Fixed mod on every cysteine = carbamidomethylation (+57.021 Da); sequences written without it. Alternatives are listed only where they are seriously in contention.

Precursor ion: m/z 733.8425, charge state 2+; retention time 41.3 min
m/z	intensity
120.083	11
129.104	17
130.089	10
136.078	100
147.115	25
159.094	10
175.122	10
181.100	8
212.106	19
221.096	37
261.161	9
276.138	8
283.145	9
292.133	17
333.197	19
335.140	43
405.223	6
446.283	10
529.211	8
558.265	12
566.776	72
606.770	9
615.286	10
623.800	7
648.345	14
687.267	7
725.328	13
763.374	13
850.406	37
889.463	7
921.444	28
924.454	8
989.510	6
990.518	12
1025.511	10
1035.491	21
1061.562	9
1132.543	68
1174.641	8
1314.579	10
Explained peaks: y(1) = 147.12 | y(2) = 333.20 | y(3) = 446.28 | y(5) = 648.35 | y(6) = 763.37 | y(7) = 850.41 | y(8) = 921.44 | y(9) = 1035.49 | y(10) = 1132.54 | y(10) 2+ = 566.78 | y(11) 2+ = 623.80 | b(2) = 221.10 | b(3) = 335.14 | y(1)-H2O = 129.10 | y(1)-NH3 = 130.09 | y(10)-NH3 2+ = 558.27 | y(11)-NH3 2+ = 615.29 | b(5)-NH3 = 529.21 | prec-NH3 2+ = 725.33 | NP internal = 212.11 | PNA internal = 283.15 | Y immonium = 136.08 | W immonium = 159.09
Candidates, best first:
* YGNPNASDSDLWK: high, 99%
Mass error: +15.7 ppm | Matched intensity: 79% | Precursor neutral mass: 1465.670 Da

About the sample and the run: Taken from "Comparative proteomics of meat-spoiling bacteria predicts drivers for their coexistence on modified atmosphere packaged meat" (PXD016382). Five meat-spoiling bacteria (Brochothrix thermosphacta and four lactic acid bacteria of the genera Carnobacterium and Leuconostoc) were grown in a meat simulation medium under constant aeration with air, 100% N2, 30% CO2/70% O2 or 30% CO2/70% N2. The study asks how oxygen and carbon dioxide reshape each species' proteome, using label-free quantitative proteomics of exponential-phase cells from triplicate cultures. Experimental condition: material: bacterial cells; medium: meat simulation medium; time: exponential growth phase. The protease here was trypsin. Fragment spectra were generated by HCD and measured on Q Exactive HF-X.